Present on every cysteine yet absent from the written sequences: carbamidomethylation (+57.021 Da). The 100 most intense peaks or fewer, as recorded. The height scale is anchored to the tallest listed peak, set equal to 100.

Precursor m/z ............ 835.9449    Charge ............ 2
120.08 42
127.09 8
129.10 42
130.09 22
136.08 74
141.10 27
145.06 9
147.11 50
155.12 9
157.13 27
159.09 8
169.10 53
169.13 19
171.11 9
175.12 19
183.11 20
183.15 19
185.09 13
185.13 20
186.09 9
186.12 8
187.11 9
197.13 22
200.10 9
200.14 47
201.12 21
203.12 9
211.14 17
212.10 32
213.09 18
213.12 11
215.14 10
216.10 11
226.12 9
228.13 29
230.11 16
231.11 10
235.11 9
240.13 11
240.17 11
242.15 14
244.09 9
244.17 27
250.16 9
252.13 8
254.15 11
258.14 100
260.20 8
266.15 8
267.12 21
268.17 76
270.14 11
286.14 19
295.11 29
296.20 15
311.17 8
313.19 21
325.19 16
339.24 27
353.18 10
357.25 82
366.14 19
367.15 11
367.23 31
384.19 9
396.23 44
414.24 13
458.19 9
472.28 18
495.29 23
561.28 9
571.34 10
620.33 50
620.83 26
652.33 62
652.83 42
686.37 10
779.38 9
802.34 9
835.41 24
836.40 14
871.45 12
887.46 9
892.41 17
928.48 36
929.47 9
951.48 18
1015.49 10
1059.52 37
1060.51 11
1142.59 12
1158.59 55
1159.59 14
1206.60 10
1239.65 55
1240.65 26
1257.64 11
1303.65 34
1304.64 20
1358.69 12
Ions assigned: 147.11: y1 | 260.20: y2 | 357.25: y3 | 472.28: y4 | 571.34: y5 | 686.37: y6 | 871.45: y8 | 928.48: y9 | 1059.52: y10 | 1158.59: y11 | 1257.64: y12 | 1358.69: y13 | 185.13: b2 | 313.19: b3 | 414.24: b4 | 129.10: y1-H2O | 130.09: y1-NH3 | 339.24: y3-H2O | 1239.65: y12-H2O | 620.33: y12-H2O++ | 396.23: b4-H2O | 495.29: b5-H2O | 157.13: a2 | 458.19: QDVD internal | 620.83: y12-H2O++ iso1 | 929.47: y9 iso1 | 1060.51: y10 iso1 | 1159.59: y11 iso1 | 1240.65: y12-H2O iso1
Sequences that fit:
#1 ALQTVVMGGQDVDPLK (prob. 0.99)
Modifications: none; Chemical formula: C72H123N19O24S; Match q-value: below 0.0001; Protein match: Atypical kinase coq-8, mitochondrial (coq-8, Q18486); Location: 48-63; Precursor neutral mass: 1669.875 Da

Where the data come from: The study's record names Caenorhabditis elegans and Homo sapiens. Peptides were generated by digestion with trypsin. Recorded with HCD fragmentation (instrument: Q Exactive HF).